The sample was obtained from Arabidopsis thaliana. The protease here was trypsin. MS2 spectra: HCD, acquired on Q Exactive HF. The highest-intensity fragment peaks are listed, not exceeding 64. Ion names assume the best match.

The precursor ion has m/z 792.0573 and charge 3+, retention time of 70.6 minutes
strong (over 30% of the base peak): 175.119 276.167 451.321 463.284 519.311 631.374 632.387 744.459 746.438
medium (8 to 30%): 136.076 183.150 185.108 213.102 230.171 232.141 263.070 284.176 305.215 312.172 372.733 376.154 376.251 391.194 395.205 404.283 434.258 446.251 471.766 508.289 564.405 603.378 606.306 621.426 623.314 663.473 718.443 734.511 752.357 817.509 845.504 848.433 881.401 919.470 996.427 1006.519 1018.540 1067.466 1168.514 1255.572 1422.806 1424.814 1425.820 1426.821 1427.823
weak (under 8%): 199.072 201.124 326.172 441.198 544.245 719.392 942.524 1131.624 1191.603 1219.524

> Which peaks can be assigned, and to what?
136.076 immonium Y; 175.119 y1; 232.141 y2; 305.215 tag ion; 376.154 internal LM[Oxidation]D; 376.251 b1; 395.205 y3; 463.284 b2; 508.289 y4; 544.245 internal PALM[Oxidation]D; 603.378 a4; 623.314 y5; 631.374 b4; 744.459 b5; 752.357 y6; 881.401 y7; 942.524 b7-CH4SO; 996.427 y8; 1006.519 b7; 1067.466 y9; 1168.514 y10

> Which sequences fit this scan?
1) [TMTpro]-ASPALM[Oxidation]DLSTADEEDLYGR (high)